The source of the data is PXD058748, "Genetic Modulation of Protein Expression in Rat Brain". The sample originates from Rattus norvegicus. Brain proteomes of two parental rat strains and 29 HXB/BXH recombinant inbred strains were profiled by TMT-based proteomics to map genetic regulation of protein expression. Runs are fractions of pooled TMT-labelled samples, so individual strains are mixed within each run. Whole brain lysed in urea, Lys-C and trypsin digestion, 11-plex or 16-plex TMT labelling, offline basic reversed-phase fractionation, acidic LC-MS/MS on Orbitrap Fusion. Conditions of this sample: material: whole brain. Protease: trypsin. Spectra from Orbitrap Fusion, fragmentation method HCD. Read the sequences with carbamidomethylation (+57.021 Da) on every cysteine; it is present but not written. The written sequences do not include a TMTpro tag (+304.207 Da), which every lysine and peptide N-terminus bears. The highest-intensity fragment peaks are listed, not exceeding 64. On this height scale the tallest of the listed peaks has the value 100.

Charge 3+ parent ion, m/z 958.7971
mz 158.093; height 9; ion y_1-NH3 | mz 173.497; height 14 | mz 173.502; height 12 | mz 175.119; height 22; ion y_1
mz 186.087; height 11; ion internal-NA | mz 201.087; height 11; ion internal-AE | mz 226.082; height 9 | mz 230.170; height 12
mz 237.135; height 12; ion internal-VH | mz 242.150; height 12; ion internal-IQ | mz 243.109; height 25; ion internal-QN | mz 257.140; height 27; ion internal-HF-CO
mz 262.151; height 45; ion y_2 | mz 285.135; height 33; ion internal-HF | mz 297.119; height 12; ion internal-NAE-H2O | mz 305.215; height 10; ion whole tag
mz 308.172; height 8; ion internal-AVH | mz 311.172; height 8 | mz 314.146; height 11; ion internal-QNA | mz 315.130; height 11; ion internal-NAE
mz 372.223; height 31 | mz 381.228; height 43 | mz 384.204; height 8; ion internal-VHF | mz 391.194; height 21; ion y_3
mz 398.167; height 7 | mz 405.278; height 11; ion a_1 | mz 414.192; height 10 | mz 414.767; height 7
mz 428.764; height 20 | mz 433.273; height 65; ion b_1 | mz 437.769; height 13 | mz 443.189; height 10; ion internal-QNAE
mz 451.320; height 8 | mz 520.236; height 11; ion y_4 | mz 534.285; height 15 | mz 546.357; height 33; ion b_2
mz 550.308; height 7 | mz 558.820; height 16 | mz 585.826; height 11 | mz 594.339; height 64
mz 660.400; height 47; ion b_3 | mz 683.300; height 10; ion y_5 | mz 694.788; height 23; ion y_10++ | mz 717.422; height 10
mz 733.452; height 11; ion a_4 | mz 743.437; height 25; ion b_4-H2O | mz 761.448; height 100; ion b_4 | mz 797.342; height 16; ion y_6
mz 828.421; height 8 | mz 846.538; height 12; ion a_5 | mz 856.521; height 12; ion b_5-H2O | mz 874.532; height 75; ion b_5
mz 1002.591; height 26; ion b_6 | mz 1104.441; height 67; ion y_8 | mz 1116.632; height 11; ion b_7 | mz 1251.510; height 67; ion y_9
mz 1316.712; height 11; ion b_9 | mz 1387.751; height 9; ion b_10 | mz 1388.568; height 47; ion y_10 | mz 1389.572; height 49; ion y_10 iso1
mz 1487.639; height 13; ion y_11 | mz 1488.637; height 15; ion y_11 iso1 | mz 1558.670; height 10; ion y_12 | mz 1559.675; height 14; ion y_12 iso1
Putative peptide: QLNTIQNAEAVHFFCNYEESR (99%)
Mods: only the fixed ones
Molecular formula: C119[13C]7H189N33[15N]2O40S
Monoisotopic mass: 2873.3727 Da
Precursor mass error: -1.1 ppm
Precursor neutral mass: 2873.369 Da